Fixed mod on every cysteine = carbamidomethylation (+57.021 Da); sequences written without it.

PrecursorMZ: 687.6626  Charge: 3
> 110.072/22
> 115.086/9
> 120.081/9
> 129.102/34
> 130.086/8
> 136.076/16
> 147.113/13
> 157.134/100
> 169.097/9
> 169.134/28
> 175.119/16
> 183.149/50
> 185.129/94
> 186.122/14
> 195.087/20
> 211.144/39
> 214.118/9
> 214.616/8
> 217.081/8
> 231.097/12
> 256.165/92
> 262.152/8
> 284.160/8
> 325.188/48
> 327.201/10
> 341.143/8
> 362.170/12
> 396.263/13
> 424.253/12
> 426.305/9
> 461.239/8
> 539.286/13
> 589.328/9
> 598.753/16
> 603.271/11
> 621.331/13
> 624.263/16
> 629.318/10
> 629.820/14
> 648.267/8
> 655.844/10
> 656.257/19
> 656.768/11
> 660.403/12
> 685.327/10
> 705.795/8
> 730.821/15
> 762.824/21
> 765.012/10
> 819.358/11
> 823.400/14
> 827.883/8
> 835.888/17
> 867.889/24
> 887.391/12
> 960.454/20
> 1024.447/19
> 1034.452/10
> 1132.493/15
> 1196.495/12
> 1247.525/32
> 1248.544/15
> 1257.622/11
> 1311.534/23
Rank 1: ALAAPLNVN(+0.98)GDHSDM(+15.99)YLSR (0.99)
Modifications: deamidation on N9 and oxidation on M15
Elemental formula: C87H137N25O31S
Mass error: +1.3 ppm
Matched intensity: 70%
Backbone bonds with an ion: 13 of 18
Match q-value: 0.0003
Order not shown by the fragments: A1-L2, G10-D11, S13-D14, M15-L17
Peak assignments:
175.119	y1
262.152	y2
685.327	y5
887.391	y7
1024.447	y8
1196.495	y10
598.753	y10^2
1311.534	y11
656.257	y11^2
705.795	y12^2
762.824	y13^2
819.358	y14^2
867.889	y15^2
185.129	b2
256.165	b3
327.201	b4
424.253	b5
621.331	y5-CH4SO
960.454	y8-CH4SO
1132.493	y10-CH4SO
1247.525	y11-CH4SO
624.263	y11-CH4SO^2
730.821	y13-CH4SO^2
835.888	y15-CH4SO^2
157.134	a2
396.263	a5
169.097	internal-AP
183.149	internal-PL-CO
186.122	internal-NV-CO
211.144	internal-PL
214.118	internal-NV
325.188	internal-PLN
110.072	Imm-H
136.076	Imm-Y

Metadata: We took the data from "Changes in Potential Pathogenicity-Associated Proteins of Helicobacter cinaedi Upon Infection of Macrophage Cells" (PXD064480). Organism(s): Helicobacter cinaedi CCUG 18818 = ATCC BAA-847. Recorded for this sample: strain: ATCC BAA-847. Enzymatic digestion was performed using trypsin. Spectrometer: Q Exactive HF.